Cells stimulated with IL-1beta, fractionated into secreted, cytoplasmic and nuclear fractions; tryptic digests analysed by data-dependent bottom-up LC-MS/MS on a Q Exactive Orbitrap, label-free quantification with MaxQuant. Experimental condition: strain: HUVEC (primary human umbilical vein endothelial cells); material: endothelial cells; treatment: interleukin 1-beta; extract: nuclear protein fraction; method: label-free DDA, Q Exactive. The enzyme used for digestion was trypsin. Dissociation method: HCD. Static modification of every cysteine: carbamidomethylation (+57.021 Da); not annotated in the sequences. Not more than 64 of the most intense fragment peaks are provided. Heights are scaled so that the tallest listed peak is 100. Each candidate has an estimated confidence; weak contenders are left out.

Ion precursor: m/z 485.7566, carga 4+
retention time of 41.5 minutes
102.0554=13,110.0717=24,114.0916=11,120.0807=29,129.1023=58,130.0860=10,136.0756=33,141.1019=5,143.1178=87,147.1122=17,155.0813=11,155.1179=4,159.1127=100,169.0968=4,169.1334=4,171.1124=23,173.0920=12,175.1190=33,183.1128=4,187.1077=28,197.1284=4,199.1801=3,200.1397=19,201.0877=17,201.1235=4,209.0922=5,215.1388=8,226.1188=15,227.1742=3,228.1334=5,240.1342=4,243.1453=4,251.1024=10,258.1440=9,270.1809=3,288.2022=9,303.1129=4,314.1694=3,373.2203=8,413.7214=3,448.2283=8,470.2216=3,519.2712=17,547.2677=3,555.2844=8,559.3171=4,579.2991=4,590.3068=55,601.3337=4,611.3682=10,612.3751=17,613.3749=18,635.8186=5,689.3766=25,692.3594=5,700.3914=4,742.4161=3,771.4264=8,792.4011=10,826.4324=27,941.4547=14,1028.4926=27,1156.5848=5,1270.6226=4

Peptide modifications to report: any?
None to report.

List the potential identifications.
AVSVAEINKSDHVAACLR [very strong, 99%]

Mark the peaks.
175.1190: y1, 288.2022: y2, 448.2283: y3, 519.2712: y4, 590.3068: y5, 689.3766: y6, 826.4324: y7, 413.7214: y7^2, 941.4547: y8, 1028.4926: y9, 1156.5848: y10, 1270.6226: y11, 635.8186: y11^2, 692.3594: y12^2, 792.4011: y14^2, 171.1124: b2, 258.1440: b3, 240.1342: b3-18, 143.1178: a2, 159.1127: internal VS-28, 169.0968: internal VS-18, 173.0920: internal AE-28, 187.1077: internal VS, 200.1397: internal IN-28, 201.0877: internal AE, 228.1334: internal IN, 243.1453: internal NK, 303.1129: internal AAC, 314.1694: internal AEI, 102.0554: imm. E, 110.0717: imm. H